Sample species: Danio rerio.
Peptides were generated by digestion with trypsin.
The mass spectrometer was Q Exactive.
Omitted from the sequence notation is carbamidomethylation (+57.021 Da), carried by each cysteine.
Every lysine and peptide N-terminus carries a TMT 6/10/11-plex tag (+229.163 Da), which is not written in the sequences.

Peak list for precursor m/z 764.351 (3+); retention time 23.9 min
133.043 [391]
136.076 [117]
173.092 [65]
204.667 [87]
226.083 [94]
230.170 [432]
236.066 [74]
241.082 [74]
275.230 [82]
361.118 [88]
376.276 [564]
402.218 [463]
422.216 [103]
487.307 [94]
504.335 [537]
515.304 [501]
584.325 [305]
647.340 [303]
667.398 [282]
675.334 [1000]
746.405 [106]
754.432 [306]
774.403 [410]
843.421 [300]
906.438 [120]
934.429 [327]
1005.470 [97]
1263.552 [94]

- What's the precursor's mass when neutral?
  In daltons, 2290.031, from (m/z − 1.00728) × 3.

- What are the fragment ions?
  376.276 → y1 +K
504.335 → y2 +Q
667.398 → y3 +Y
754.432 → y4 +S
402.218 → b2 +GD
515.304 → b3 +L
675.334 → b4 +C
774.403 → b5 +V
934.429 → b6 +C
1005.470 → b7 +A
1263.552 → b9 +EE
487.307 → a3
647.340 → a4
746.405 → a5
906.438 → a6
361.118 → int(CAE)
133.043 → immonium C(cam)
136.076 → immonium Y
230.170 → cleaved tag

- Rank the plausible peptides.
  GDLCVCAEENCSYQK
How sure: 99%

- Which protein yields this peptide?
  Complement C3 (c3a.2, Q3MU74), residues 1497 to 1511 (not unique: other genes encoding it, 1).